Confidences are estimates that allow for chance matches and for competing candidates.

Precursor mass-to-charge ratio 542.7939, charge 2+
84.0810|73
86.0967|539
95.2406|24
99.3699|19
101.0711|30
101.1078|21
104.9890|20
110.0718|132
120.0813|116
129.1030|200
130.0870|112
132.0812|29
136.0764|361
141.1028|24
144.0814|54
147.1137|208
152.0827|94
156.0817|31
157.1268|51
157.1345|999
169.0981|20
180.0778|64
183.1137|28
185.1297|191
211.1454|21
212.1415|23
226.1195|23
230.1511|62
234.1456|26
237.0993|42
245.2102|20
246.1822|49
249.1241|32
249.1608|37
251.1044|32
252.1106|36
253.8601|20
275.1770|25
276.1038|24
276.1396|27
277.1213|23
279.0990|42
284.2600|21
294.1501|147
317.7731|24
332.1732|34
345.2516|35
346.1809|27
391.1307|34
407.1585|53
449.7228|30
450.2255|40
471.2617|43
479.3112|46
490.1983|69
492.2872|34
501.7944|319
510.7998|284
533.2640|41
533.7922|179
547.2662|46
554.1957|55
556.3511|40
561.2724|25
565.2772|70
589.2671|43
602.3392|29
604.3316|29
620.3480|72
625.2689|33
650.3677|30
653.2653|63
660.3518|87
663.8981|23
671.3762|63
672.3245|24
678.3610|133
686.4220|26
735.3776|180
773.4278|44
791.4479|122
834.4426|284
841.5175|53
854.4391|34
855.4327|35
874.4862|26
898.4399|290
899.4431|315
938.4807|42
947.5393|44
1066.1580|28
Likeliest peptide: [Acetyl]-HGITNLLM[Oxidation]K
How sure: 0.80
Competing matches: something unlisted (0.20)
Identified fragments:
* 84.0810 = imm(K-NH3)
* 86.0967 = imm(L/I)
* 101.1078 = imm(K)
* 110.0718 = imm(H)
* 129.1030 = y1-H2O
* 130.0870 = y1-NH3
* 147.1137 = y1
* 152.0827 = a1
* 180.0778 = b1
* 226.1195 = b4²⁺
* 230.1511 = y2-CH4SO
* 237.0993 = b2
* 276.1396 = y2-H2O
* 277.1213 = y2-NH3
* 294.1501 = y2
* 332.1732 = b3-H2O
* 510.7998 = precursor-CH4SO²⁺
* 533.7922 = precursor-H2O²⁺
* 547.2662 = b5-H2O
* 565.2772 = b5
* 650.3677 = a6
* 660.3518 = b6-H2O
* 678.3610 = b6
* 773.4278 = b7-H2O
* 791.4479 = b7
* 841.5175 = y8-CH4SO
* 874.4862 = b8-CH4SO
* 938.4807 = b8

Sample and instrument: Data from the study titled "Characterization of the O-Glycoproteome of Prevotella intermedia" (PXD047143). Organism(s): Prevotella intermedia ATCC 25611 = DSM 20706. Experimental condition: strain: ATCC 25611. Protein digestion was performed with trypsin. The measurements were made on Orbitrap Fusion Lumos.